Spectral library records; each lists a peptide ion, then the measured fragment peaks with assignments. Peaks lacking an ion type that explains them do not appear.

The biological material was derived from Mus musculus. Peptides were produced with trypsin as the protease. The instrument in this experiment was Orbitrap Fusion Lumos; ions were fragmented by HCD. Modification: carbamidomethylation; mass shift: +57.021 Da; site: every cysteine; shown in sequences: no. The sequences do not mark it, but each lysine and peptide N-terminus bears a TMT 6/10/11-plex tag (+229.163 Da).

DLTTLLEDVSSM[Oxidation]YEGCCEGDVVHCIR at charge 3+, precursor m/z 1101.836
<pre>
133.043=4 (immonium C(cam))
136.076=10 (immonium Y)
169.097=4 (int. VS-H2O)
175.119=16 (y_1)
187.108=6 (int. VS)
230.170=15 (intact tag)
243.134=7 (int. LE)
288.203=6 (y_2)
290.081=5 (int. CE)
293.113=6 (int. YE)
298.097=7 (int. HC)
345.197=12 (b_1)
358.161=13 (int. LED)
430.286=5 (a_2)
431.208=6 (y_3-NH3)
448.234=30 (y_3)
458.282=12 (b_2)
462.129=6 (int. CEGD)
559.329=19 (b_3)
568.266=11 (y_4-NH3)
585.293=51 (y_4)
632.381=5 (a_4)
642.366=24 (b_4-H2O)
660.377=56 (b_4)
684.361=28 (y_5)
745.467=11 (a_5)
755.450=17 (b_5-H2O)
773.460=98 (b_5)
783.429=43 (y_6)
858.550=5 (a_6)
881.436=4 (y_7-NH3)
886.544=51 (b_6)
898.454=8 (y_7)
955.477=34 (y_8)
1015.587=33 (b_7)
1084.519=19 (y_9)
1112.601=5 (b_8-H2O)
1130.613=100 (b_8)
1201.686=5 (a_9)
1229.682=30 (b_9)
1244.551=27 (y_10)
1298.703=8 (b_10-H2O)
1316.714=16 (b_10)
1385.738=8 (b_11-H2O)
1404.578=8 (y_11)
1444.583=5 (y_12-NH3)
1445.576=5 (y_12-NH3 isotope)
1461.601=49 (y_12)
1486.793=4 (b_12-CH4SO)
1572.630=6 (y_13-H2O)
1590.642=20 (y_13)
1753.706=15 (y_14)
</pre>
Chance of being right: 99%